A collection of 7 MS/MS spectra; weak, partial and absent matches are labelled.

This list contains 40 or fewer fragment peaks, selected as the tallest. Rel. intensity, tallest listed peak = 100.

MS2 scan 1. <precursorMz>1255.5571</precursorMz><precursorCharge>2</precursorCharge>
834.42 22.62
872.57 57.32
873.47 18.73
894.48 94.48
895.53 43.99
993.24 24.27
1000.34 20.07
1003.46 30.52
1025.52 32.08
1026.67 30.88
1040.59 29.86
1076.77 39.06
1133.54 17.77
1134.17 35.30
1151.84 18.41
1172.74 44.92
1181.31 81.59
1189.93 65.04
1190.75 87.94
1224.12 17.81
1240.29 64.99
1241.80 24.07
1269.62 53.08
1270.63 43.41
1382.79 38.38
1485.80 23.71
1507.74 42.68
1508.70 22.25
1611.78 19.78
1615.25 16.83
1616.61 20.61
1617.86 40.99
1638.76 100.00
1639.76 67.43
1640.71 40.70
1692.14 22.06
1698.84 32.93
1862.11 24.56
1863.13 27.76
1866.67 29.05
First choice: DIEQYYSTQIDEMPMNVADLI and a sodium ion in place of a proton (+21.982 Da), position not fixed by the fragments
Certainty: 0.40
Explained peaks:
y8	872.57
y9	1003.46
y11	1269.62
y12	1382.79
y14	1611.78
y15	1698.84
y16	1862.11
b8	1000.34
b10	1241.80
b12	1507.74
b13	1638.76
y8 iso1	873.47
y11 iso1	1270.63
b12 iso1	1508.70
b13 iso1	1639.76
y16 iso1	1863.13

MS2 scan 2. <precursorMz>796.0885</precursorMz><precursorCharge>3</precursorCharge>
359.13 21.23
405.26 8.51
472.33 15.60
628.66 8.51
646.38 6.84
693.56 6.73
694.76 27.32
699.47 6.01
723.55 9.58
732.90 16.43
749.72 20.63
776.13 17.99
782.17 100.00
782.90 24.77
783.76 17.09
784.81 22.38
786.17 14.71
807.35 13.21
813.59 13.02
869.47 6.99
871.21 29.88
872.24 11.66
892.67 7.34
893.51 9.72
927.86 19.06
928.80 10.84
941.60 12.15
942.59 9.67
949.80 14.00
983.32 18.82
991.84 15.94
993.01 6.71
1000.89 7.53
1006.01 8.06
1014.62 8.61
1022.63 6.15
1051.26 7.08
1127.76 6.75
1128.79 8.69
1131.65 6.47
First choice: (+43.01)-FDVQLKDLEKWQNNLLPSR
Certainty: 0.85
Explained peaks:
y3	359.13
y4	472.33
y6	699.47
y7	813.59
y8	941.60
y9	1127.76
y10 2+	628.66
y12 2+	749.72
y13 2+	807.35
y14 2+	871.21
y15 2+	927.86
y16 2+	991.84
y17 3+	694.76
y18 3+	732.90
b3	405.26
b5	646.38
b9	1131.65
b11 2+	723.55
b16 2+	1014.62
b14-H2O 2+	892.67

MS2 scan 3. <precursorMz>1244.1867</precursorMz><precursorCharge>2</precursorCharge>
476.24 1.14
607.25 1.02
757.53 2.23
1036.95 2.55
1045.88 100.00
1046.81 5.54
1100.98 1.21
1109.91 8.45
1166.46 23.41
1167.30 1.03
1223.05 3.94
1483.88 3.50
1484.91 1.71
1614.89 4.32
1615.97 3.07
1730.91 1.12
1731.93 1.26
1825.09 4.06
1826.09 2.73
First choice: (+43.01)-LLQPPAPIMPLDTNWPLLTVSK
Certainty: 0.40
Explained peaks:
y7	757.53
y13	1483.88
y14	1614.89
y16	1825.09
y19 2+	1045.88
y20 2+	1109.91
y21 2+	1166.46
b15	1730.91
y13 iso1	1484.91
y14 iso1	1615.97
b15 iso1	1731.93
y16 iso1	1826.09

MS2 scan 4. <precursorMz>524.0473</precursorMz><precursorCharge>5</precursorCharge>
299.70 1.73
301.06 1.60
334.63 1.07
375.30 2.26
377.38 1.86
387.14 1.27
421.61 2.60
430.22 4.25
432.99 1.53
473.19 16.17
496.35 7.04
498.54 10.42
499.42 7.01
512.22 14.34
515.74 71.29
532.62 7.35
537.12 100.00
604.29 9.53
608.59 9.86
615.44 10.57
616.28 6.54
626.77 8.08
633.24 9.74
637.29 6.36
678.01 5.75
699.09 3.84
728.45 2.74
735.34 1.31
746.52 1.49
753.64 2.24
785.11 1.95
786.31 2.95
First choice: (+43.01)-ADKDYHFKVDNDENEHQLSLR
Certainty: 0.80
Lower-ranked matches: ADK(+43.01)DYHFKVDNDENEHQLSLR [0.05]
The site of the modification is ambiguous.
Explained peaks (top candidate):
y3	375.30
y11 2+	678.01
y15 3+	615.44
b4	473.19
b8-H2O 2+	515.74

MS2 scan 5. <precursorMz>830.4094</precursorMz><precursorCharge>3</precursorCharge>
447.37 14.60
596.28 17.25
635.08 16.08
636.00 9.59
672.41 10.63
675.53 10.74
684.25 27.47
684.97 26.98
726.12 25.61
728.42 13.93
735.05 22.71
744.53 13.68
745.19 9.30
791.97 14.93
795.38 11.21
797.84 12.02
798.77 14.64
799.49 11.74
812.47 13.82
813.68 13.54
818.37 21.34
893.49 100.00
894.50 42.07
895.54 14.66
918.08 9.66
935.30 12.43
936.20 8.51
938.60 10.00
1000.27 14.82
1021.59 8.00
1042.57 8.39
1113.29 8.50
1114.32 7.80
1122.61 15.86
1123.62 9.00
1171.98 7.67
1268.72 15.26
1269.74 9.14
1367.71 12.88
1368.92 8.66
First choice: LLDFGS(+79.97)LSNLQVTQPTVGMNFK
Certainty: 0.50
Lower-ranked matches: LLDFGSLS(+79.97)NLQVTQPTVGMNFK [0.30]
The site of the modification is ambiguous.
Explained peaks (top candidate):
y5	596.28
y8	893.49
y8 2+	447.37
y9	1021.59
y10	1122.61
b11	1268.72
b11 2+	635.08
b12	1367.71
b12 2+	684.25
b13 2+	735.05
b21 2+	1171.98
b7-H3PO4	728.42
b10-H3PO4	1042.57
b13-H2O 2+	726.12
b17-H2O 2+	938.60
y12 2+ or b12-H2O 2+	675.53
b15-H3PO4 2+ or b14 2+	798.77
precursor-H3PO4 3+	797.84
y8 iso1	894.50
y10 iso1	1123.62

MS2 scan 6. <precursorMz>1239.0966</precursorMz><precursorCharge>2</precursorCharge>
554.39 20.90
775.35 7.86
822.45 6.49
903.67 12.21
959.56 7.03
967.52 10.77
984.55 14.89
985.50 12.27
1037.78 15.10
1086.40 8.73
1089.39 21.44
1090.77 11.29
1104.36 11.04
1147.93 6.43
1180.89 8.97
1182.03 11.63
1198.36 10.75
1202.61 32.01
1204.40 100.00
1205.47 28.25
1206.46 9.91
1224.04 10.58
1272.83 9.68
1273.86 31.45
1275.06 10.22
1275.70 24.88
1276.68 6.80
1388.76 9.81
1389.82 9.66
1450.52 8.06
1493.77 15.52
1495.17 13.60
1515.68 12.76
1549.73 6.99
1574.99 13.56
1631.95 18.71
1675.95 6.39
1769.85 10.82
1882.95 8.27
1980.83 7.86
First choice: (+43.01)-GALVLGYEGWLAGYQM(+15.99)NFETAK
Certainty: 0.40
Explained peaks:
y8	984.55
y10	1204.40
y11	1275.70
y12	1388.76
y13	1574.99
y14	1631.95
y17	1980.83
b6	554.39
b9	903.67
b10	1089.39
b11	1202.61
b12	1273.86
b14	1493.77
b17	1882.95
y8-NH3	967.52
y10 iso1	1205.47
y11 iso1	1276.68
y12 iso1	1389.82

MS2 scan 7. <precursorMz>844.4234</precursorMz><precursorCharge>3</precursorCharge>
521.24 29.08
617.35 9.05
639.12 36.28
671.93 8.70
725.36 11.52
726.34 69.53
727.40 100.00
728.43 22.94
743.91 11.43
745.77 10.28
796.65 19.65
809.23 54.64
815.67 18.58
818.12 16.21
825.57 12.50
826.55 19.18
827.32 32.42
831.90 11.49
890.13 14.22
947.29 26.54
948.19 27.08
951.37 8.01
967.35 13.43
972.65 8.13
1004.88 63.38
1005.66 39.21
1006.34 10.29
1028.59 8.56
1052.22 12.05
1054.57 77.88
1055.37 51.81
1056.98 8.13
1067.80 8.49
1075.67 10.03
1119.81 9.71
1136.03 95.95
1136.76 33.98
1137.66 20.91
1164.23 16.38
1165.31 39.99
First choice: (+57.02)-FGYVDFESAEDLEKALELTGLK
Certainty: 0.35
Explained peaks:
y9	972.65
y15 2+	809.23
y17 2+	947.29
y18 2+	1004.88
y20 2+	1136.03
y21 2+	1164.23
b5	639.12
b20 2+	1136.76
y8-H2O	826.55

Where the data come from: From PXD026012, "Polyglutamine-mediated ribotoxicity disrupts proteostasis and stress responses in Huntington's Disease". Species in the dataset: Homo sapiens and Mus musculus. Polysome or detergent-resistant aggregate proteins precipitated with methanol-chloroform, reduced, alkylated and trypsin digested in urea. Peptides were separated by nanoLC on a C18 EASY-Spray column and analysed by data-dependent MS/MS on a Q Exactive Plus or Orbitrap Elite. Digestion protease: trypsin. Low-resolution MS/MS; allow 0.5 m/z on fragment masses.